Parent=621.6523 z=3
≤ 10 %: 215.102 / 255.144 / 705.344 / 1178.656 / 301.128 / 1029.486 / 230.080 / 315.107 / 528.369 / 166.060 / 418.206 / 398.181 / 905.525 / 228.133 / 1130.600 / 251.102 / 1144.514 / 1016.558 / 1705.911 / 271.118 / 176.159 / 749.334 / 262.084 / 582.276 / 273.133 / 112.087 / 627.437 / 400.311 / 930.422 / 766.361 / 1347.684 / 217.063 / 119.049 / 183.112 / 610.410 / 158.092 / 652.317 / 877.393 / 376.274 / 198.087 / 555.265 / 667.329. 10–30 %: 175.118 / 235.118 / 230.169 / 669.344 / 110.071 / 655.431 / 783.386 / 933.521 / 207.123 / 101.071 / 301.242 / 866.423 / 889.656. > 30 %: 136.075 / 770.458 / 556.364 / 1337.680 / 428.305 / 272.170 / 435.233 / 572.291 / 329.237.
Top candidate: [+229.1629]-VVQVDYM[+15.9949]NPHYPR
Est. probability: 0.99
Next best: nothing close
PTMs: a TMT 6/10/11-plex tag on the N-terminus and oxidation on M7
Calculated mass: 1861.9348 Da
Error: +0.1 ppm
Cleavages seen: 12 of 12
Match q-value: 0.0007
Protein's organism: Nematostella vectensis
Order not shown by the fragments: none
Peak labels: 136.08 (imm. Y), 770.46 (b5+), 556.36 (b3+), 428.31 (b2+), 272.17 (y2+), 435.23 (y3+), 572.29 (y4+), 329.24 (b1+), 175.12 (y1+), 235.12 (internal-PH), 230.17 (cleaved tag), 669.34 (y5+), 110.07 (imm. H), 655.43 (b4+), 783.39 (y6+), 933.52 (b6+), 207.12 (internal-PH-CO), 101.07 (imm. Q), 301.24 (a1+), 866.42 (y7-CH4SO+), 215.10 (internal-VD), 255.14 (y2-NH3+), 301.13 (internal-HY), 1029.49 (y8-CH4SO+), 528.37 (a3+), 418.21 (y3-NH3+), 398.18 (internal-PHY), 905.53 (a6+), 228.13 (internal-VQ), 1130.60 (b8-CH4SO+), 1144.51 (y9-CH4SO+), 1016.56 (b7-CH4SO+), 262.08 (internal-M[+15.9949]N), 273.13 (internal-HY-CO), 112.09 (imm. R-NH3), 627.44 (a4+), 400.31 (a2+), 930.42 (y7+), 766.36 (y6-NH3+), 158.09 (y1-NH3+), 652.32 (y5-NH3+), 555.27 (y4-NH3+)

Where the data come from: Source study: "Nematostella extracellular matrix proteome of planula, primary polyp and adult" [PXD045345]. The sample under study is from Nematostella vectensis. Conditions of this sample: material: decellularized mesoglea (extracellular matrix). Digestion enzyme: trypsin. Instrument: Q Exactive.